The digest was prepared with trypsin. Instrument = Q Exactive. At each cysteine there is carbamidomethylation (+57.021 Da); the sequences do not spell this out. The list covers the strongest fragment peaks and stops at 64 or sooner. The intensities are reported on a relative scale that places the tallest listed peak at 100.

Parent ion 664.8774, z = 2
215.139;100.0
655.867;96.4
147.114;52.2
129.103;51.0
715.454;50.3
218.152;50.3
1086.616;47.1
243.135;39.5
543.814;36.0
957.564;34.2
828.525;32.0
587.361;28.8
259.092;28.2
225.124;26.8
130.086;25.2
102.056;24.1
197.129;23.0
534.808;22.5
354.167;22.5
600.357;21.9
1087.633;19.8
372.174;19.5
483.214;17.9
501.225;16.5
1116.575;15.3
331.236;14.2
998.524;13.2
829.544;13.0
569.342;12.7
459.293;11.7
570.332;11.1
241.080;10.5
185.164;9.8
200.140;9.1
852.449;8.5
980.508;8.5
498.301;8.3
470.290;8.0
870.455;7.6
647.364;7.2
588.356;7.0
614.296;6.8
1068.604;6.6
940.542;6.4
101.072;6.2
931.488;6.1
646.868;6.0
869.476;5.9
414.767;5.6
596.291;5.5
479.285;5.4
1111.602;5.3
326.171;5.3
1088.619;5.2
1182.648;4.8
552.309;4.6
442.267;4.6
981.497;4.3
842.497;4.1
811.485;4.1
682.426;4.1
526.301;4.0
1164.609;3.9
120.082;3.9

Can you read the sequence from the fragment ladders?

The precursor sits at m/z 664.8774 with charge 2+, so the neutral mass is 1327.740 Da.

With water plus a proton (19.018) as the starting point, the y ladder from the C-terminus reads:
y1 147.114: +128.096 = K
y2 218.152: +71.038 = A
y3 331.236: +113.084 = L/I
y4 459.293: +128.057 = Q
y5 587.361: +128.068 = Q
y6 715.454: +128.093 = K
y7 828.525: +113.071 = L/I
y8 957.564: +129.039 = E
y9 1086.616: +129.052 = E
The last y ion falls 242.13 short of MH+, which corresponds to possibly E + L/I, or K + N (order not shown)

Stepping through the b ions from the N-terminus, beginning from a proton (1.007):
b2 243.135: +242.128 = possibly E + L/I, or K + N (order not shown)
b3 372.174: +129.039 = E
b4 501.225: +129.051 = E
b5 614.296: +113.071 = L/I
b7 870.455: +256.159 = possibly K + Q (order not shown)
b8 998.524: +128.069 = Q
b9 1111.602: +113.078 = L/I
b10 1182.648: +71.046 = A
MH+ - H2O - last b ion: 128.09 = K

Combined: [242.128]EELKQQLAK. These steps give only the mass of each gap. L is written for L/I.

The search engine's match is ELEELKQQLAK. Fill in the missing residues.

242.128 Da is EL, whose residues add up to 242.127.
Its calculated mass is 1327.735 Da, and the precursor gives 1327.740.

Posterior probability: 0.99
Assigned peaks:
m/z 215.139: a2
m/z 655.867: p-H2O++
m/z 147.114: y1
m/z 129.103: y1-H2O
m/z 715.454: y6
m/z 218.152: y2
m/z 1086.616: y9
m/z 243.135: b2
m/z 543.814: y9++
m/z 957.564: y8
m/z 828.525: y7
m/z 587.361: y5
m/z 259.092: int EE
m/z 225.124: b2-H2O
m/z 130.086: y1-NH3
m/z 102.056: a1
m/z 534.808: y9-H2O++
m/z 354.167: b3-H2O
m/z 600.357: y10++
m/z 372.174: b3
m/z 483.214: b4-H2O
m/z 501.225: b4
m/z 331.236: y3
m/z 998.524: b8
m/z 459.293: y4
m/z 570.332: y5-NH3
m/z 200.140: y2-H2O
m/z 852.449: b7-H2O
m/z 980.508: b8-H2O
m/z 470.290: y8-H2O++
m/z 870.455: b7
m/z 614.296: b5
m/z 1068.604: y9-H2O
m/z 940.542: y8-NH3
m/z 101.072: Imm-Q
m/z 414.767: y7++
m/z 596.291: b5-H2O
m/z 479.285: y8++
m/z 1111.602: b9
m/z 1182.648: b10
m/z 442.267: y4-NH3
m/z 981.497: b8-NH3
m/z 1164.609: b10-H2O